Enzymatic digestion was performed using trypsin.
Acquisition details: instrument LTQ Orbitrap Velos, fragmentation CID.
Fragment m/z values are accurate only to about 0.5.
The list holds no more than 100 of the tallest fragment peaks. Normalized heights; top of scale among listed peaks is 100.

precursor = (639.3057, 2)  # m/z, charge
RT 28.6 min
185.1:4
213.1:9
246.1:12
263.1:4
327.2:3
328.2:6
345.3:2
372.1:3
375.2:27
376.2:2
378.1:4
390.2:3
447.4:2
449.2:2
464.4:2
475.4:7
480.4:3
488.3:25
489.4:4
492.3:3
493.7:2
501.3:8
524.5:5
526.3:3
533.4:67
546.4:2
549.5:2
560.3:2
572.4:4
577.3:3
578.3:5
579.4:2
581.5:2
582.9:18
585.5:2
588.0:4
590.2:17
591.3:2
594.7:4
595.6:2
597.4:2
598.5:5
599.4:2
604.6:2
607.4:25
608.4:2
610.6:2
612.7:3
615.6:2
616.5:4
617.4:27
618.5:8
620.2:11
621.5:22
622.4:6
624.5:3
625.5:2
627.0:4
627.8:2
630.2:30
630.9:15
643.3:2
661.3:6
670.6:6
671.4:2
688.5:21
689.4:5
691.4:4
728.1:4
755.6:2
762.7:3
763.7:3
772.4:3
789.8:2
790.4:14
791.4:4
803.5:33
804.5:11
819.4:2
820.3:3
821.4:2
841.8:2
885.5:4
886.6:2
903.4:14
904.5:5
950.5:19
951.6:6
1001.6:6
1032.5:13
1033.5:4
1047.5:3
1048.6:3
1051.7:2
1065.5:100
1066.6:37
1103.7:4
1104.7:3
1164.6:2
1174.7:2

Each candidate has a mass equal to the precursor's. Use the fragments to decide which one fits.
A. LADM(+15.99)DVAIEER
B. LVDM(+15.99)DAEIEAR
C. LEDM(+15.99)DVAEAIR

Answer: B
Count of matched b and y ions: 9 for A, 20 for B and 6 for C.

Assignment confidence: 0.99
Fragment ions:
246.1 → y2
375.2 → y3
488.3 → y4
617.4 → y5
688.5 → y6
803.5 → y7
950.5 → y8
1065.5 → y9
533.4 → y9++
582.9 → y10++
213.1 → b2
328.2 → b3
475.4 → b4
590.2 → b5
661.3 → b6
790.4 → b7
903.4 → b8
1032.5 → b9
671.4 → y6-NH3
1047.5 → y9-H2O
643.3 → b6-H2O
772.4 → b7-H2O
885.5 → b8-H2O
185.1 → a2
630.2 → precursor-H2O++
376.2 → y3 13C
489.4 → y4 13C
591.3 → b5 13C
618.5 → y5 13C
689.4 → y6 13C
791.4 → b7 13C
804.5 → y7 13C
886.6 → b8-H2O 13C
904.5 → b8 13C
951.6 → y8 13C
1033.5 → b9 13C
1048.6 → y9-H2O 13C
1066.6 → y9 13C